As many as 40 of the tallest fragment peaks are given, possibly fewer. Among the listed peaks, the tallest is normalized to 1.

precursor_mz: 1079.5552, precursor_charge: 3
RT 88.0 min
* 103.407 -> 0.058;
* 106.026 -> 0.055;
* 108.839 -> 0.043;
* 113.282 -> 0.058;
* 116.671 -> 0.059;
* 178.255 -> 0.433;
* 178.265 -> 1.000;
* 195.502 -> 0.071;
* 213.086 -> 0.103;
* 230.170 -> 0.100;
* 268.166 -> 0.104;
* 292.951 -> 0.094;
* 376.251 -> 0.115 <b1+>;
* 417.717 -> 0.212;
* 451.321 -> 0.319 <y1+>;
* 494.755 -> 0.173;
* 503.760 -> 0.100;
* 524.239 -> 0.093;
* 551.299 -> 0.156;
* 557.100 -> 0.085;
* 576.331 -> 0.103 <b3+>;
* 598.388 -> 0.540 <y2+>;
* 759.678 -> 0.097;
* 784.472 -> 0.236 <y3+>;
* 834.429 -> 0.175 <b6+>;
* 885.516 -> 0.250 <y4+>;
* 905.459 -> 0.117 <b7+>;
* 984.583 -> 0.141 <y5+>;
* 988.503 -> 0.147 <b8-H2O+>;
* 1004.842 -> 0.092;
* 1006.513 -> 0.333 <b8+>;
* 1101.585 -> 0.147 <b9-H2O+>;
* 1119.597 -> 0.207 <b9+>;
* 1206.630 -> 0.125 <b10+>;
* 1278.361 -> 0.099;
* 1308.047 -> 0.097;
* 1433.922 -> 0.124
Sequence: [+304.2071]-AEAGNSATLSC[+57.0215]EVTQAQTEVTWFK[+304.2071] (0.99)
Modifications: a TMTpro tag on the N-terminus, carbamidomethylation on C11 and a TMTpro tag on K24
Intensity explained: 46%
Source protein: Obscurin (Obscn, A2AAJ9)
Residues: 875-898
Species: Mus musculus
Measured neutral mass: 3235.644 Da
Order not shown by the fragments: E2-A3, G4-S6, C11-E19

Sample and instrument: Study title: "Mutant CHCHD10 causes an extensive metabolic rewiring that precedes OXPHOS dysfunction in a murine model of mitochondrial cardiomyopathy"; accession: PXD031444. The sample derives from Mus musculus. Heart tissue was minced, homogenized and lysed in 9 M urea, 50 mM Tris pH 8 with phosphatase and protease inhibitors. LC-MS/MS was run on an Orbitrap Fusion Lumos. Sample details: material: heart. Peptides were produced with trypsin as the protease. Spectra were recorded on Orbitrap Fusion Lumos using HCD fragmentation.